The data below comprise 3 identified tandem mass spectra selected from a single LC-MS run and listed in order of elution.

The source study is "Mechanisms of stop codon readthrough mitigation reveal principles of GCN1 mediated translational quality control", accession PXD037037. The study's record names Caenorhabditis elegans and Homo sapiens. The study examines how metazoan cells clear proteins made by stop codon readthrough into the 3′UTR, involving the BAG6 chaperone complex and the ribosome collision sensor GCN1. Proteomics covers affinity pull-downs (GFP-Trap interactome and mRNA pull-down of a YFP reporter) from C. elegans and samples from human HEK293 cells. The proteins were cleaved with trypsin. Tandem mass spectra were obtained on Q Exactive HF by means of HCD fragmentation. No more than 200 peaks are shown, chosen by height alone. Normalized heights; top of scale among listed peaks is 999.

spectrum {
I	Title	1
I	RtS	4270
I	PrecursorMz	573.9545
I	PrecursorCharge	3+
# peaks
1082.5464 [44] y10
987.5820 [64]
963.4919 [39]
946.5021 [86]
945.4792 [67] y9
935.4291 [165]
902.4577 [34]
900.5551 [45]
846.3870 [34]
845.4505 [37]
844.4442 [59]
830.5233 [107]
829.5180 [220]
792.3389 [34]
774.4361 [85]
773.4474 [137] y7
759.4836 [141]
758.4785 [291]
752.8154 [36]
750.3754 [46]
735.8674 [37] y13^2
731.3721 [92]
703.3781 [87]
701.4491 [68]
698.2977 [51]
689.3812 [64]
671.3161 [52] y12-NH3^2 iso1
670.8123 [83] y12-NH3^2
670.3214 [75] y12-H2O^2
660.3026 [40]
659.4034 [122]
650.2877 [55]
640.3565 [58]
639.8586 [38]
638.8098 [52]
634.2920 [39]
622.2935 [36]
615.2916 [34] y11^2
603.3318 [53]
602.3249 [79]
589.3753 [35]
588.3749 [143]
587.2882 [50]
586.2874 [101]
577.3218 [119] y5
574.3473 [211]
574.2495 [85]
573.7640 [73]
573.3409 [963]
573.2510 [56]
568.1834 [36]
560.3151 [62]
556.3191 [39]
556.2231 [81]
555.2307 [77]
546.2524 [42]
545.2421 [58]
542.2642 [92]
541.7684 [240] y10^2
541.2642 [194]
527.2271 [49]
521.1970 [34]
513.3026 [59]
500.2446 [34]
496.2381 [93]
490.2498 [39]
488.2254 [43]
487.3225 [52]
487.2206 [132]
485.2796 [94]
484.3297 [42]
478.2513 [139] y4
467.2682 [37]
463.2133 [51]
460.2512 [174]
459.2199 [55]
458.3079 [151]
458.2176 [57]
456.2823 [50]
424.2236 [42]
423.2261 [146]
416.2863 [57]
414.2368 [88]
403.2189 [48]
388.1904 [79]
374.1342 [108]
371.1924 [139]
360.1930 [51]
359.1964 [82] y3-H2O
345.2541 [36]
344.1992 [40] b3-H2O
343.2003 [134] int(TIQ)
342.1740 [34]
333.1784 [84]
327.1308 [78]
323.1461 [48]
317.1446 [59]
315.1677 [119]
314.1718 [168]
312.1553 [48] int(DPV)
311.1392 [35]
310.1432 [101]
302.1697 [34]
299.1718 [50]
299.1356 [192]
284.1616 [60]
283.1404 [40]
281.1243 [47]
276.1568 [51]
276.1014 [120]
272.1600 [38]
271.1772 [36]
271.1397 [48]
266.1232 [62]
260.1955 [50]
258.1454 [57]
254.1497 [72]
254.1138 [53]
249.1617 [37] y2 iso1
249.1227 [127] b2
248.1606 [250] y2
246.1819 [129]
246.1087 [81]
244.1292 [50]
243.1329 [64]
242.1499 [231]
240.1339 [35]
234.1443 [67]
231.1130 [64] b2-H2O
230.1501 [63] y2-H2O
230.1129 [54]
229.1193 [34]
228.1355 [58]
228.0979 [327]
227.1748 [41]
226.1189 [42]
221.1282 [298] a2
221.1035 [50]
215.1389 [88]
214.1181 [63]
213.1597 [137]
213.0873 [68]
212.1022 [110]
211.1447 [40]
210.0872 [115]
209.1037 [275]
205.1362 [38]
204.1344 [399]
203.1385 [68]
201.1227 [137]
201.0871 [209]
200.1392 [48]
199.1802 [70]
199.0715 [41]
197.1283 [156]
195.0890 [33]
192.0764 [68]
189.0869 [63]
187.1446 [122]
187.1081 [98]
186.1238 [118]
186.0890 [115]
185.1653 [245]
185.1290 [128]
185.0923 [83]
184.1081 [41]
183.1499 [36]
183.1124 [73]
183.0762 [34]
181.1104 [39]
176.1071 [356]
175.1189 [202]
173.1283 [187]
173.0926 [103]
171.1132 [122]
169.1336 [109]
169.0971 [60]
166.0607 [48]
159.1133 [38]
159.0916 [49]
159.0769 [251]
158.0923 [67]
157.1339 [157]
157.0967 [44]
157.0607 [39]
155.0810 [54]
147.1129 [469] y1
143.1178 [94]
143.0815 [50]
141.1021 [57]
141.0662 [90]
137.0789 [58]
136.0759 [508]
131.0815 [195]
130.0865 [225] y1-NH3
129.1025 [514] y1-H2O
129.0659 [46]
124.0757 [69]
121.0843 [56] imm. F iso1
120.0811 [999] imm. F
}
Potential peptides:
* FTIQM[+15.9949]HGDPVVTETK via the M+1 peak, probability 98%
Elemental formula: C75H119N19O25S
Share of listed intensity explained: 21%
Measured neutral mass: 1718.842 Da (M+1 peak)
Order not shown by the fragments: F1-T2, I3-Q4, G7-D8, P9-V10, T12-E13

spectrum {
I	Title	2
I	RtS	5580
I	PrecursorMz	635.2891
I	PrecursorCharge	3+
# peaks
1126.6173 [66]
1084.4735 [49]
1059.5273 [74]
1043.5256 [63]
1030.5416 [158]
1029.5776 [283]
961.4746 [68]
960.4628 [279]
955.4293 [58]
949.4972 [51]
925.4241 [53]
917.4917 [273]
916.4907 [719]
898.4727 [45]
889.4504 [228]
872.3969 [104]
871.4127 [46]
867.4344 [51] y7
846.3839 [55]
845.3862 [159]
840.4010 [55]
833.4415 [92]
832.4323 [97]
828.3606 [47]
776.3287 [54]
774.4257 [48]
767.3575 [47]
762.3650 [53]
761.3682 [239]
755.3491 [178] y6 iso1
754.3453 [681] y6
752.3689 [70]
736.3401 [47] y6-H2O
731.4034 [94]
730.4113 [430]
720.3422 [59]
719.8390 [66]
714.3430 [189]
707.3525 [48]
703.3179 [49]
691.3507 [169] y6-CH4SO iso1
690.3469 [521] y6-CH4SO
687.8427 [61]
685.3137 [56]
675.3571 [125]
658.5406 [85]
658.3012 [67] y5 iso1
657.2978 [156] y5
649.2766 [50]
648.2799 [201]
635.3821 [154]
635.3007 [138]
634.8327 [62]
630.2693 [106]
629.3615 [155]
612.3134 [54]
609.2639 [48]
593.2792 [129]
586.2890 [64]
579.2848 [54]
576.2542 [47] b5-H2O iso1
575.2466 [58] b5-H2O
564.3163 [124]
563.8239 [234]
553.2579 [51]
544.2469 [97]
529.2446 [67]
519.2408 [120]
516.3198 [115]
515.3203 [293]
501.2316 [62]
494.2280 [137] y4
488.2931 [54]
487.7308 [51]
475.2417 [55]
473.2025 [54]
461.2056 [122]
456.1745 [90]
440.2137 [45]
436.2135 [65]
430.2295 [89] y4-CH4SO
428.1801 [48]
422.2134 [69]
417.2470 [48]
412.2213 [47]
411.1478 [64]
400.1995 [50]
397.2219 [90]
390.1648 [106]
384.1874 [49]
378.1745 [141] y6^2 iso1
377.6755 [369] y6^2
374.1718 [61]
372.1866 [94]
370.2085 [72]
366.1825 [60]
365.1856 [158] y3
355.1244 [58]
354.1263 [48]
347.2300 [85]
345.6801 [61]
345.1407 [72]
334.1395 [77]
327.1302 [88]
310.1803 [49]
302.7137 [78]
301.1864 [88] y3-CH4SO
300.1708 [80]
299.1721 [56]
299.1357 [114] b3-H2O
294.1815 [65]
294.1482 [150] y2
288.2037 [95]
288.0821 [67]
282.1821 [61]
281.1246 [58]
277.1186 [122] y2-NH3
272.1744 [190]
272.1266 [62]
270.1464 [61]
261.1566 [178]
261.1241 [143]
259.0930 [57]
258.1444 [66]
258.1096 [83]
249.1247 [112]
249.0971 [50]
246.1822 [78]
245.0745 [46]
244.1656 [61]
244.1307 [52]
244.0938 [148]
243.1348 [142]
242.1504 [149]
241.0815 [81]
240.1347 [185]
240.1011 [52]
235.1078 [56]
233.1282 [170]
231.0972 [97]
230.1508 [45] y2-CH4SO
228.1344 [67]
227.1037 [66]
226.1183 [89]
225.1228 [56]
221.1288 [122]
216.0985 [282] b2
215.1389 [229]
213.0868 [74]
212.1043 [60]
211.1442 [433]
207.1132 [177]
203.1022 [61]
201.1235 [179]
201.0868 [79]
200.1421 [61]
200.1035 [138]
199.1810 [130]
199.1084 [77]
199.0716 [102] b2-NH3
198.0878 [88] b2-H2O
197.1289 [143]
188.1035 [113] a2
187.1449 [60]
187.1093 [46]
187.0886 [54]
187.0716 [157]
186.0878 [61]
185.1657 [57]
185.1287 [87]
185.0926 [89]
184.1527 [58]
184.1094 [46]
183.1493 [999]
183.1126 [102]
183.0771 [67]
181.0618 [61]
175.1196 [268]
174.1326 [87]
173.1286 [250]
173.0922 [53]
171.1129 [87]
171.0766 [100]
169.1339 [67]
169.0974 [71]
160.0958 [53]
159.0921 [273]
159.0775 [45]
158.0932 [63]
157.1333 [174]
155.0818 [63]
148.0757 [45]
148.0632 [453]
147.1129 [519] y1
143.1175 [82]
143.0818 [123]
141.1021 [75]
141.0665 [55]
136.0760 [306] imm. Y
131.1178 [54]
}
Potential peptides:
* NTTFEAEGGELPYEAM[+15.9949]K via the M+1 peak, probability 90%
Elemental formula: C82H123N19O31S
Share of listed intensity explained: 20%
Protein match: Protein unc-87 (unc-87, P37806)
Organism: Caenorhabditis elegans
Measured neutral mass: 1902.845 Da (M+1 peak)
Order not shown by the fragments: N1-T2, T3-E10

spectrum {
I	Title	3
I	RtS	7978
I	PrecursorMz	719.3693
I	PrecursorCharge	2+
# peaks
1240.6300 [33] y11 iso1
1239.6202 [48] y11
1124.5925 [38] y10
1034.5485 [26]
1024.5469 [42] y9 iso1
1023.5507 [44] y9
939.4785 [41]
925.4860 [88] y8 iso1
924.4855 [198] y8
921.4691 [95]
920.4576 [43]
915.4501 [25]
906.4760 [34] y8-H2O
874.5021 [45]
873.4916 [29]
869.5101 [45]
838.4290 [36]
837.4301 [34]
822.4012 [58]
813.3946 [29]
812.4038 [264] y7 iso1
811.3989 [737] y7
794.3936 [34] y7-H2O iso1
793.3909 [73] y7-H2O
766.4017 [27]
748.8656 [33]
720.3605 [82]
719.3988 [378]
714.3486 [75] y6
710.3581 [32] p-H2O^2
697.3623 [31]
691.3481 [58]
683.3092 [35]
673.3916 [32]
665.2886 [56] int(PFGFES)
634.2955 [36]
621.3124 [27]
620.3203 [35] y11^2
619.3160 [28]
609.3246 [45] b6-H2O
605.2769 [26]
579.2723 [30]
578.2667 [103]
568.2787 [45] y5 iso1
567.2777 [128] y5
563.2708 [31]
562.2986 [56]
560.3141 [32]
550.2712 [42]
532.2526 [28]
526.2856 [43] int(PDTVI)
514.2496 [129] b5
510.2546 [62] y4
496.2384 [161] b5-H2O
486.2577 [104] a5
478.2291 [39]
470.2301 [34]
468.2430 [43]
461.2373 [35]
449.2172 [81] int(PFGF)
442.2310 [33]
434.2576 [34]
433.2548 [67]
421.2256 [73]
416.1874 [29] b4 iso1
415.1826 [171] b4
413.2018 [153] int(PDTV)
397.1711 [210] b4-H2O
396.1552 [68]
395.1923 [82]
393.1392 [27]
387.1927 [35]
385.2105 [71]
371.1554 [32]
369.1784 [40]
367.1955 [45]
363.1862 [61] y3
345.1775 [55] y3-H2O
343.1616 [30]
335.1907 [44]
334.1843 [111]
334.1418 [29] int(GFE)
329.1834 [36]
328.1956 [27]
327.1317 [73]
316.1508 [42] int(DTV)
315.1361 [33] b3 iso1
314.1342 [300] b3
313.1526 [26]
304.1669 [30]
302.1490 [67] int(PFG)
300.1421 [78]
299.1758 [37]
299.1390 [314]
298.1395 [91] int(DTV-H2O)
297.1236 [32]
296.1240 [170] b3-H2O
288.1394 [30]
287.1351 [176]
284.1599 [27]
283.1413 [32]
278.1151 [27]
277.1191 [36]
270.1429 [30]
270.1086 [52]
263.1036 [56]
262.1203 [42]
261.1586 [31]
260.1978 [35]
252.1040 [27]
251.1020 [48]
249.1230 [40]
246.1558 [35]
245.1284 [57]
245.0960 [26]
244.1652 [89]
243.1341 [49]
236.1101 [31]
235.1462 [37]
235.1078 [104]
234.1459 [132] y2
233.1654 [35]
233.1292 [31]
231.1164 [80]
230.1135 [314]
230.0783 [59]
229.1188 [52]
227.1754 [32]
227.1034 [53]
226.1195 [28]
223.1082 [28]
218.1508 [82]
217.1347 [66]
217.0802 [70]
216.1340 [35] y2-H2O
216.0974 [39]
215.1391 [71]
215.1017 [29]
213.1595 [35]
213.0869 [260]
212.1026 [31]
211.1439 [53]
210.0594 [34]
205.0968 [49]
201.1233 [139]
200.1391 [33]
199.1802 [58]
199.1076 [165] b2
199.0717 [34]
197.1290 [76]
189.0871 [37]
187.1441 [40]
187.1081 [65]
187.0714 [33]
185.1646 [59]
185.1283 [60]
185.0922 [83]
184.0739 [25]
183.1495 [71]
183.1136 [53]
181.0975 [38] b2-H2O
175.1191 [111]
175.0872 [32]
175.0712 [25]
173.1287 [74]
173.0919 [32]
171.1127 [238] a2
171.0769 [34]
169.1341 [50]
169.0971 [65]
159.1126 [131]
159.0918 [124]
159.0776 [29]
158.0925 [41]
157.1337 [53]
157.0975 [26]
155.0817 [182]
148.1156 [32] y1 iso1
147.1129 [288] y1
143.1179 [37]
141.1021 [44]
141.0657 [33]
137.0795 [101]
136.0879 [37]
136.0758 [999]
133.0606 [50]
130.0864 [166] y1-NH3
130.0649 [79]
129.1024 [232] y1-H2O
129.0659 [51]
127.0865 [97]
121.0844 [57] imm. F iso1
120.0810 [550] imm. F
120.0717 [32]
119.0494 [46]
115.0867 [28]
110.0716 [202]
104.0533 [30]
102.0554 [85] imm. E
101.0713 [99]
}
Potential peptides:
* TPDTVIPFGFESK, probability 99%
Elemental formula: C67H100N14O21
Share of listed intensity explained: 38%
Protein match: Small ribosomal subunit protein eS24 (rps-24, Q1XFY9)
Organism: Caenorhabditis elegans
Measured neutral mass: 1436.724 Da
Specificity: one end was not made by the enzyme
Order not shown by the fragments: T1-P2